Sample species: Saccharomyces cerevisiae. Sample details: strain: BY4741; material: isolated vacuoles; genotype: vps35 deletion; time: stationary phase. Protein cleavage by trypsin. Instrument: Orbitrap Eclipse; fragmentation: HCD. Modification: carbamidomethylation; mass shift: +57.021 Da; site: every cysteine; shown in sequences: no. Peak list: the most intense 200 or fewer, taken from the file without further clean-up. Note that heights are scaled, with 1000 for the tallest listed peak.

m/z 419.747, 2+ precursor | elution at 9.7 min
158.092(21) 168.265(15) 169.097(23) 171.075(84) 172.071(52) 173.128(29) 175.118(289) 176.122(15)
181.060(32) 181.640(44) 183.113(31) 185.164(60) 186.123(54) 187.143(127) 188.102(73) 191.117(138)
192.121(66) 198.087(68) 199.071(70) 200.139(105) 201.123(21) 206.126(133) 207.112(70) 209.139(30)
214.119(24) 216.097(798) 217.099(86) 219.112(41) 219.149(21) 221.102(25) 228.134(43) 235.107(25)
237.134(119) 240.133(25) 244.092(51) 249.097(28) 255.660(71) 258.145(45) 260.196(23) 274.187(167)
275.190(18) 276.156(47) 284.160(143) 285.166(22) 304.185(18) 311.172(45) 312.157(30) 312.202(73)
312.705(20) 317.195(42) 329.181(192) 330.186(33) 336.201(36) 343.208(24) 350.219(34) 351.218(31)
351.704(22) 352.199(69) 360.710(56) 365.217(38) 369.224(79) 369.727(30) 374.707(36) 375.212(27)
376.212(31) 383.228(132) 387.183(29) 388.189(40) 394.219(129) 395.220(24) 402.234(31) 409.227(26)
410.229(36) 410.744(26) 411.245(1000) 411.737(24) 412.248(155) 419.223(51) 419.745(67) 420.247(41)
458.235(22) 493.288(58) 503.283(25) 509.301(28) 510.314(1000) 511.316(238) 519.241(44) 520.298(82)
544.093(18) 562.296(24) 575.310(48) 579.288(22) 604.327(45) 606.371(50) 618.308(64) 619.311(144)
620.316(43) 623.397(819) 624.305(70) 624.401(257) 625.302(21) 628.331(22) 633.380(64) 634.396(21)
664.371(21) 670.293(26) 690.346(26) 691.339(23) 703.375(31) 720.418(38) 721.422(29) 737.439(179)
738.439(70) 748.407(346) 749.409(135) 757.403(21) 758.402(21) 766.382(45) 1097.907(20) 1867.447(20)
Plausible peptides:
* TNLVHVR, 99%
Modifications: none; Elemental formula: C36H63N13O10; Theoretical neutral mass: 837.4821 Da; Matched intensity: 65%; Cleavages seen: 6 of 6; From protein: Probable metalloreductase AIM14 (AIM14, P53109); Location: 266-272; Order taken from the database: none
Ion assignments:
- y1-NH3, 158.092
- y1, 175.118
- y1 13C, 176.122
- a2, 188.102
- b2-H2O, 198.087
- b2-NH3, 199.071
- internal NL-CO, 200.139
- internal VH-CO, 209.139
- b2, 216.097
- b2 13C, 217.099
- internal NL, 228.134
- internal VH, 237.134
- y4++, 255.660
- y2, 274.187
- y2 13C, 275.190
- b3-H2O, 311.172
- b3-NH3, 312.157
- y5++, 312.202
- y5++ 13C, 312.705
- b3, 329.181
- b3 13C, 330.186
- internal VHV, 336.201
- internal LVH, 350.219
- y6-NH3++, 360.710
- y6++, 369.224
- y6++ 13C, 369.727
- y3-NH3, 394.219
- y3-NH3 13C, 395.220
- parent-H2O++, 410.744
- y3, 411.245
- y3 13C, 412.248
- parent++, 419.745
- parent++ 13C, 420.247
- y4-NH3, 493.288
- y4, 510.314
- y4 13C, 511.316
- y5-NH3, 606.371
- y5, 623.397
- y5 13C, 624.401
- b6, 664.371
- y6-NH3, 720.418
- y6-NH3 13C, 721.422
- y6, 737.439
- y6 13C, 738.439